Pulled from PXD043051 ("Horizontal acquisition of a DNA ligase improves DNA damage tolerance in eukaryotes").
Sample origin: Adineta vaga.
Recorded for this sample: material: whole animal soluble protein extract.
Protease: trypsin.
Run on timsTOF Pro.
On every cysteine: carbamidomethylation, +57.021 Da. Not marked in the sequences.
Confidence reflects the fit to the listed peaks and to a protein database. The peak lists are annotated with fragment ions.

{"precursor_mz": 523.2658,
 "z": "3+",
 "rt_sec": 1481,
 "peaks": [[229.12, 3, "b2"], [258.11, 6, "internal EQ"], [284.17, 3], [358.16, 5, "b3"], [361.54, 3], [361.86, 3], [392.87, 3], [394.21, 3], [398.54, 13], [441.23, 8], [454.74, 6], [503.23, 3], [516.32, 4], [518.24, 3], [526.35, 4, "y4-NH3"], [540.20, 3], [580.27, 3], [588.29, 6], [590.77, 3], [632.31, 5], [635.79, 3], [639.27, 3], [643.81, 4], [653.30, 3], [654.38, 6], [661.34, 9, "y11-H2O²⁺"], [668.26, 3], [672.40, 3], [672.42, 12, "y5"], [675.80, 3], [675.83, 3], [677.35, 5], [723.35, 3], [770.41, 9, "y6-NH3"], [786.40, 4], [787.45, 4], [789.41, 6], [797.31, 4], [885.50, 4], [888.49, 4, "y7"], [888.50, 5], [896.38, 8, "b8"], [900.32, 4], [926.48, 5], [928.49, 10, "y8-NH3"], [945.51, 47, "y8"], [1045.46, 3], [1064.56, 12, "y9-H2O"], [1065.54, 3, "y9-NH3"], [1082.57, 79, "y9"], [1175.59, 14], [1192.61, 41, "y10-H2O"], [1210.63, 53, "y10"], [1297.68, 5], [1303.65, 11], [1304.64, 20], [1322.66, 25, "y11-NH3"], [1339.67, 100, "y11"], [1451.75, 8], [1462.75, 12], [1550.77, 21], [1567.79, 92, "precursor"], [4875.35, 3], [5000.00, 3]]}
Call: DLEQHGTDEVLRR
Match confidence: almost certain, 99%
Elemental formula: C64H106N22O24
Monoisotopic mass: 1566.7750 Da
Intensity explained: 68%
Residues the ladder does not order: D1-L2, T7-D8, E9-R13